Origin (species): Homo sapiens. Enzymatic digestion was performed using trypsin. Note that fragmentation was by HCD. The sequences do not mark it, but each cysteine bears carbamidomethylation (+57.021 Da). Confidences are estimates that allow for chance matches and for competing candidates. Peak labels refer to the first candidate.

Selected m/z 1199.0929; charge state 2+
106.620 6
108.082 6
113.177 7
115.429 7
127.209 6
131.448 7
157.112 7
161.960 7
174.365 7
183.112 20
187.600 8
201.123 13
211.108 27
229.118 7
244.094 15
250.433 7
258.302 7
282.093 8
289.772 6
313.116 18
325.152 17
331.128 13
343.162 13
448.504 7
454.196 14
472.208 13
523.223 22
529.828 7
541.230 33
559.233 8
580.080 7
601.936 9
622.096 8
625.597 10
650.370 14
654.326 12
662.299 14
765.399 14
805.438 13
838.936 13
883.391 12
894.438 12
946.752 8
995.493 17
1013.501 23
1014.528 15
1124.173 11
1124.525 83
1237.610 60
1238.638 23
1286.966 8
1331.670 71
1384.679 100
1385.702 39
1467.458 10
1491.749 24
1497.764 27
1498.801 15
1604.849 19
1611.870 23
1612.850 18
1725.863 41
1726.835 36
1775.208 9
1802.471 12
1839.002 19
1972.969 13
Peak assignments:
650.370  y5
765.399  y6 +D
894.438  y7 +E
1124.525  y9 +TE
1237.610  y10 +I
1384.679  y11 +F
1497.764  y12 +L
1725.863  y14 +NN
229.118  b2 +[Acetyl]-SV
343.162  b3 +N
472.208  b4 +E
559.233  b5 +S
1013.501  b9
211.108  b2-H2O
325.152  b3-H2O
454.196  b4-H2O
541.230  b5-H2O
883.391  b8-NH3
995.493  b9-H2O
201.123  a2
244.094  int. NE
313.116  int. NES-H2O
331.128  int. NES
Potential peptides:
#1 [Acetyl]-SVNESLNNLFITEEDYQALR [fairly high]
Mods: acetylation on the N-terminus
Chemical formula: C104H161N27O38
Precursor mass error: +9.0 ppm
Intensity explained: 49%
Cleavages seen: 12 of 19
Protein: Clathrin heavy chain 1 (CLTC, Q00610)
Position in protein: 1462-1481
Neutral mass: 2396.171 Da